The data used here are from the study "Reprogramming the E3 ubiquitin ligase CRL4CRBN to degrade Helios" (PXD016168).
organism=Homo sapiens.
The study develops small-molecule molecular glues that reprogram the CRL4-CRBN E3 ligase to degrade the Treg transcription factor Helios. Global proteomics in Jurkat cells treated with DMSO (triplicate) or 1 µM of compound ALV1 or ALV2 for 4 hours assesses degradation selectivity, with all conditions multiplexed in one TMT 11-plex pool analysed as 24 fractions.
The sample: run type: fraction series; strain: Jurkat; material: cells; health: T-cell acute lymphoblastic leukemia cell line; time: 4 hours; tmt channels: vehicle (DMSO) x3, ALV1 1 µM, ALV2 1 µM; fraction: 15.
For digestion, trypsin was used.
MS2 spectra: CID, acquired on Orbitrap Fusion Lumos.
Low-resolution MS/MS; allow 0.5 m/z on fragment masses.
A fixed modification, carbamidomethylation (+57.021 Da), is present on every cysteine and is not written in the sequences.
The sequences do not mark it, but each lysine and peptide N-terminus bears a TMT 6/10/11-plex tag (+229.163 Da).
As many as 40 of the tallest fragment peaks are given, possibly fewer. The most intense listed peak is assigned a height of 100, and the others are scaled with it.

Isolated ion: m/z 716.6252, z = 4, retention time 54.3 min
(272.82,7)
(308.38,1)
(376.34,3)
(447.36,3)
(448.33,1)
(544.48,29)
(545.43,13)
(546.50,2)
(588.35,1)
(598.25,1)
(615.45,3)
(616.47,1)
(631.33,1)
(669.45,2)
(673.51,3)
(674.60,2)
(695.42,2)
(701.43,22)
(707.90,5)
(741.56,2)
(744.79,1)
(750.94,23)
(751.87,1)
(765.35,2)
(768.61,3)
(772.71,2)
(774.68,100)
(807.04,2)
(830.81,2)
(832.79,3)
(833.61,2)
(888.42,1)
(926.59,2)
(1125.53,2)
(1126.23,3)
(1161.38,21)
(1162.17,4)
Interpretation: MKLPEHPEGGEPEDDEAPAK (0.90)
PTMs: only the fixed ones | Molecular formula: C116[13C]12H202N27[15N]3O41S | Precursor error: +1.4 ppm | Bond coverage: 5 of 19 | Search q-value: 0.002 | Taxon: Homo sapiens | Measured neutral mass: 2862.472 Da
Marked peaks:
272.82  y3++
376.34  y1
447.36  y2
448.33  y2 M+1
544.48  y3
545.43  y3 M+1
615.45  y4
616.47  y4 M+1
701.43  b2-NH3
832.79  b11++